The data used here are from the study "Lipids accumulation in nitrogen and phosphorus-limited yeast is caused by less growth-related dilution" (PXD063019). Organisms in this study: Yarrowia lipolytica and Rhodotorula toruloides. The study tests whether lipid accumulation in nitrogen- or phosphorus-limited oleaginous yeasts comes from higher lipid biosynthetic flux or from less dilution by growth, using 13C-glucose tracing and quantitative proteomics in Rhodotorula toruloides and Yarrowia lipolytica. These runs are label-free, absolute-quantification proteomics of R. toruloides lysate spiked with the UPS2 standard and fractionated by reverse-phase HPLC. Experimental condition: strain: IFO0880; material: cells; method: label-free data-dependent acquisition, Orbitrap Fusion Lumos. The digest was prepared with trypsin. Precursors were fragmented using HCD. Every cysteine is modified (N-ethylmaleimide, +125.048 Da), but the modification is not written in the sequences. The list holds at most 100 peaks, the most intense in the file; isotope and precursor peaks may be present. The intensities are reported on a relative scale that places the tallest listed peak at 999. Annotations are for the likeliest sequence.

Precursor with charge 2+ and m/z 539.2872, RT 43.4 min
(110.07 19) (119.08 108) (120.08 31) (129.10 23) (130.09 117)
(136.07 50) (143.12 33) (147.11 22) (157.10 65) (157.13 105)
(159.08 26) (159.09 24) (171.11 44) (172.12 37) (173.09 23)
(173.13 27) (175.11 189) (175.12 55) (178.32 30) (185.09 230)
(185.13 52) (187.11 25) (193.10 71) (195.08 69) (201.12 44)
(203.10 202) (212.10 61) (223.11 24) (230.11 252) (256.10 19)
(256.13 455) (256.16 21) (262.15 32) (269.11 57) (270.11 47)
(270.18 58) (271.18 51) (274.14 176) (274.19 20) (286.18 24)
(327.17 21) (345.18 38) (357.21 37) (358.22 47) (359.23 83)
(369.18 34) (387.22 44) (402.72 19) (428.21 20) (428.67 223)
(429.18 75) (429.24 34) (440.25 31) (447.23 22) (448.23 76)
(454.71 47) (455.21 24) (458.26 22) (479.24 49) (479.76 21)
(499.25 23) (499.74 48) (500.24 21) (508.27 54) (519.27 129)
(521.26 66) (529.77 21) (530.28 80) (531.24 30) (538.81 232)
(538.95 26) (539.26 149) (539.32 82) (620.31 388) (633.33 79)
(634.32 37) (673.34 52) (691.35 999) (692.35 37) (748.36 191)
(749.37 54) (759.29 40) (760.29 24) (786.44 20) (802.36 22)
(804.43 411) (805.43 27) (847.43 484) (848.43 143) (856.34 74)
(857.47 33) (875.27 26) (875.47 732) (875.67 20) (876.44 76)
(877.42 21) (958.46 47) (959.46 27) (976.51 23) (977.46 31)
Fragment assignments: y1 = 175.12, y2 = 262.15, y3 = 448.23, y4 = 519.27, y5 = 620.31, y6 = 691.35, y7 = 804.43, y7++ = 402.72, y8 = 875.47, y9 = 976.51, b2 = 203.10, b3 = 274.14, b4 = 387.22, b5 = 458.26, y6-H2O = 673.34, y8-H2O++ = 429.24, y9-H2O++ = 479.76, b2-H2O = 185.09, b3-H2O = 256.13, b5-H2O = 440.25, a2 = 175.11, a4 = 359.23, parent-H2O++ = 530.28, internal AI-CO = 157.13, internal TA = 173.09, internal AI = 185.13, internal TAI = 286.18, internal TAIA = 357.21, immonium W = 159.09, y6 isotope = 692.35
Leading candidate: TTAIATAWSR
Confidence in the match: confident
Modified residues: none
Chemical formula: C47H76N14O15
Calculated mass: 1076.5615 Da
Precursor error: -1.5 ppm
Share of listed intensity explained: 53%
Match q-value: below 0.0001
Observed mass: 1076.560 Da
Termini: one end was not made by the enzyme
Order not fixed by the main ion series: none